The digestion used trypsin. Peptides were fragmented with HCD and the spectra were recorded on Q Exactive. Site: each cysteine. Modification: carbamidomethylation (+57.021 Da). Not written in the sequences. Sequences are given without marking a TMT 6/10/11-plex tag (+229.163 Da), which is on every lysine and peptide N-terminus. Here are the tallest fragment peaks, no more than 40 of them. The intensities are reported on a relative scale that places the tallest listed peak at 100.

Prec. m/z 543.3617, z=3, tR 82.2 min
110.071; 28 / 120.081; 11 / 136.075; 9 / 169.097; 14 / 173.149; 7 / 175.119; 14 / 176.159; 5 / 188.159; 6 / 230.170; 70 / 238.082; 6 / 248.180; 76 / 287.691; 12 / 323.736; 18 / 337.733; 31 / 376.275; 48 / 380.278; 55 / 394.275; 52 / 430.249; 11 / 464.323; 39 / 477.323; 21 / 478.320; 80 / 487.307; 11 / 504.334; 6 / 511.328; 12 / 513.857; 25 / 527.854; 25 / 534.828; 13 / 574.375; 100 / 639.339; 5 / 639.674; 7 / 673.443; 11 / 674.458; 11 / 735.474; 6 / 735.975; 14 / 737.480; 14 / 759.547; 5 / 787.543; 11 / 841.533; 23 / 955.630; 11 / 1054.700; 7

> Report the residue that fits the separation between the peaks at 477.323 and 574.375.
The gap comes to 97.052. The residue that fits is proline (P), residue mass 97.053.

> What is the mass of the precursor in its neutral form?
In daltons, 1627.063, from (m/z − 1.00728) × 3.

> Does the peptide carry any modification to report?
None to report.

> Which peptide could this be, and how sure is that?
SKIPAVPTK (confidence 99%)

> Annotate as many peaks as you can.
376.275: y1
477.323: y2
574.375: y3
287.691: y3 2+
673.443: y4
841.533: y6
674.458: b2
337.733: b2 2+
787.543: b3
394.275: b3 2+
955.630: b5
478.320: b5 2+
1054.700: b6
527.854: b6 2+
759.547: a3
169.097: internal-PA
230.170: cleaved tag

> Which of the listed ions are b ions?
b2, b3, b5 and b6.

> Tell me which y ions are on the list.
y1, y2, y3, y4 and y6.